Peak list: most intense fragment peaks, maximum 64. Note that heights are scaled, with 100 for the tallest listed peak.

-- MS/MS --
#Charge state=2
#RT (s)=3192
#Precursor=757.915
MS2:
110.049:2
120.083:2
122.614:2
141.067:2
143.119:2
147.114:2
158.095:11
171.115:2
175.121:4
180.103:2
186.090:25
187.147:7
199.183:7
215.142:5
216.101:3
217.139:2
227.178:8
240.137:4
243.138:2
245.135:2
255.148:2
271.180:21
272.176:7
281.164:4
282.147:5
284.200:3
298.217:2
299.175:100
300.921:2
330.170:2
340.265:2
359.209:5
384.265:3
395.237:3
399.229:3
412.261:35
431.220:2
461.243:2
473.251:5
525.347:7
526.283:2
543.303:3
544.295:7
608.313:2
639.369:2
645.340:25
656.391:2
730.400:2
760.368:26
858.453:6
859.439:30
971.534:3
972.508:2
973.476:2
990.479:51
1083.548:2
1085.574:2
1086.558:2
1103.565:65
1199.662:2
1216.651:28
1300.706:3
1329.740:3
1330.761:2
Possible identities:
#1 NALIIMVDTANSPR 99%
Elemental formula: C64H111N19O21S; Calculated mass: 1513.7923 Da; Backbone bonds with an ion: 12 of 13; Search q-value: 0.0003; Observed mass: 1513.815 Da; Residues the ladder does not order: N1-A2
Peak labels: 158.095 [a2] | 175.121 [y1] | 186.090 [b2] | 199.183 [int LI-CO] | 217.139 [int IM-CO] | 227.178 [int LI] | 245.135 [int IM] | 255.148 [y2-NH3] | 271.180 [a3] | 272.176 [y2] | 281.164 [b3-H2O] | 282.147 [b3-NH3] | 298.217 [int ALI] | 299.175 [b3] | 340.265 [int LII] | 359.209 [y3] | 384.265 [a4] | 395.237 [b4-NH3] | 412.261 [b4] | 473.251 [y4] | 525.347 [b5] | 526.283 [y5-H2O] | 544.295 [y5] | 645.340 [y6] | 656.391 [b6] | 760.368 [y7] | 859.439 [y8] | 971.534 [b9] | 990.479 [y9] | 1103.565 [y10] | 1216.651 [y11] | 1329.740 [y12]
Further peaks fit a co-eluting peptide: TITDLIQDNNIVR (2+), giving 215.142 [b2] | 431.220 [b4] | 858.453 [y7] | 1199.662 [y10] | 1300.706 [y11]

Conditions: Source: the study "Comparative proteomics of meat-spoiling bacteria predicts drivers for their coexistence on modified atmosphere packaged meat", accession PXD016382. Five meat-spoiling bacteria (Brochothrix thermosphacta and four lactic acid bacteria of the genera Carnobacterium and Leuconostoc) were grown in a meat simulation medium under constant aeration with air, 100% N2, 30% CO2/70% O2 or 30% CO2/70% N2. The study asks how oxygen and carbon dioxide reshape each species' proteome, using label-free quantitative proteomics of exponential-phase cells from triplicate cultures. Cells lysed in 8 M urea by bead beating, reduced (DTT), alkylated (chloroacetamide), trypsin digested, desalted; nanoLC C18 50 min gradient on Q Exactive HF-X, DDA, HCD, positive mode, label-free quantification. Sample details: material: bacterial cells; medium: meat simulation medium; time: exponential growth phase. Digestion was done with trypsin. Precursors were fragmented using HCD; instrument: Q Exactive HF-X.